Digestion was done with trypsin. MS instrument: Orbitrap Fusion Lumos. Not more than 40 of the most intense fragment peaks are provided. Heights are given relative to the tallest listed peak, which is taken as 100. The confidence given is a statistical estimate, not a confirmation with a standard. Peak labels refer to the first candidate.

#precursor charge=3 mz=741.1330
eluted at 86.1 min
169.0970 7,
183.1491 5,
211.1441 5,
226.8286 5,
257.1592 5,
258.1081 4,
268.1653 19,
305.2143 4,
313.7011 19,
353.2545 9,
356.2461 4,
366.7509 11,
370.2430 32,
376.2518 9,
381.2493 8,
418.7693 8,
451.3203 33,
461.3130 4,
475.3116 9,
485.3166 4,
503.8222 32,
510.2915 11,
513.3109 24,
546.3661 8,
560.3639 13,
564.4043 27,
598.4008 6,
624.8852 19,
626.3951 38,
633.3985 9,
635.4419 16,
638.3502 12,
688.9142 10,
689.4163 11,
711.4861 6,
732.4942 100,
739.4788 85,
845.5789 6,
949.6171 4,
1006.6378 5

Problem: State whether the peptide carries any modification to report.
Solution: Yep: a TMTpro tag on the N-terminus and a TMTpro tag on K15.

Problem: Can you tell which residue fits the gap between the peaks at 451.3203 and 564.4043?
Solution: Gap: 113.0840 | Match: leucine or isoleucine (L/I) | Residue mass: 113.0841

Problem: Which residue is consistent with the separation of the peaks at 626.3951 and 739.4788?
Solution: Spacing 113.0837 -> leucine or isoleucine (L/I), residue mass 113.0841.

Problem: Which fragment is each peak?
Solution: 451.3203 y1 +K[TMTpro] | 564.4043 y2 +L | 635.4419 y3 +A | 732.4942 y4 +P | 366.7509 y4++ | 845.5789 y5 +L | 376.2518 b1 +[TMTpro]-A | 513.3109 b2 +H | 257.1592 b2++ | 626.3951 b3 +L | 313.7011 b3++ | 739.4788 b4 +L | 370.2430 b4++ | 418.7693 b5++ +P | 949.6171 b6 +L | 475.3116 b6++ | 1006.6378 b7 +G | 503.8222 b7++ | 560.3639 b8++ +I | 624.8852 b9++ +E | 688.9142 b10++ +Q | 485.3166 a2 | 598.4008 a3 | 711.4861 a4 | 169.0970 int PA | 183.1491 int LP-CO | 211.1441 int LP | 258.1081 int EQ | 268.1653 int PLG | 381.2493 int LPLG | 510.2915 int PLGIE | 638.3502 int PLGIEQ | 305.2143 cleaved tag | 689.4163 b10++ M+1

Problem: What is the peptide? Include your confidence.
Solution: [TMTpro]-AHLLPLGIEQLPALK[TMTpro]
Estimated probability: 0.99

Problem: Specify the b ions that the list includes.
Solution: b1, b2, b3, b4, b5, b6, b7, b8, b9 and b10.

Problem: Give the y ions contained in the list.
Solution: y1, y2, y3, y4 and y5.

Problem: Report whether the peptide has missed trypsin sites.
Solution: Count: 0.

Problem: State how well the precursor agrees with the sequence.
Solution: theoretical_mz=741.1358; error=-3.7 ppm.